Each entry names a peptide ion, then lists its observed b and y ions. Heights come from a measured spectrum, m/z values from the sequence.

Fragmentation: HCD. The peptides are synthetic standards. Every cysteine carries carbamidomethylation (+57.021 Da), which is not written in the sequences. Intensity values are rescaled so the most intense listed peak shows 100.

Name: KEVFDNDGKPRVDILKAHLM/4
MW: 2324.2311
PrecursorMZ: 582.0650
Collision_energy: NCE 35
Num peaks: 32
150.058 100 y1
258.145 12 b2
263.142 48 y2
356.712 3 y6^2+
357.213 21 b3
400.201 21 y3
413.254 3 y7^2+
471.238 12 y4
493.294 15 y13^3+
500.920 12 b13^3+
504.282 9 b4
520.302 3 y9^2+
569.651 12 y15^3+
576.309 6 b15^3+
599.333 15 y5
607.993 9 y16^3+
619.309 15 b5
646.879 64 y11^2+
657.016 18 y17^3+
688.373 9 b18^3+
690.038 9 y18^3+
710.927 3 y12^2+
712.417 9 y6
733.053 9 y19^3+
739.437 21 y13^2+
750.876 9 b13^2+
796.951 6 y14^2+
825.502 3 y7
848.378 6 b7
853.972 12 y15^2+
911.486 15 y16^2+
985.020 9 y17^2+

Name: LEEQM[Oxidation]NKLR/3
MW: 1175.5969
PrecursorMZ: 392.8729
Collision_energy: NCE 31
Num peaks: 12
175.119 100 y1
243.134 27 b2
265.674 5 y4^2+
288.203 86 y2
339.192 16 y5^2+
403.221 13 y6^2+
416.298 42 y3
467.742 22 y7^2+
530.341 85 y4
532.264 22 y8^2+
677.376 38 y5
805.435 19 y6

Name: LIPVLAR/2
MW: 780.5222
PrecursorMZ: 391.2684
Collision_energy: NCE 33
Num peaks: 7
175.119 15 y1
227.175 7 b2
246.156 6 y2
278.184 53 y5^2+
359.240 56 y3
458.309 37 y4
555.361 100 y5

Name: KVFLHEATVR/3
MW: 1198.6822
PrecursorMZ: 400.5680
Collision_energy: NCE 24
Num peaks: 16
175.119 11 y1
274.187 5 y2
313.195 20 b5^2+
356.690 51 y6^2+
375.239 20 b3
377.716 13 b6^2+
413.233 32 y7^2+
446.272 49 y4
486.767 77 y8^2+
488.323 11 b4
536.301 100 y9^2+
575.315 66 y5
625.382 7 b5
712.374 23 y6
825.462 9 b7
972.526 1 y8

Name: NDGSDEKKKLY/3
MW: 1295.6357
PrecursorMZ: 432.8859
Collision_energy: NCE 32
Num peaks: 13
182.081 100 y1
230.077 14 b2
295.165 39 y2
340.229 23 y5^2+
404.750 33 y6^2+
423.260 26 y3
462.263 52 y7^2+
505.779 50 y8^2+
534.290 97 y9^2+
551.355 26 y4
591.804 39 y10^2+
679.450 23 y5
808.493 9 y6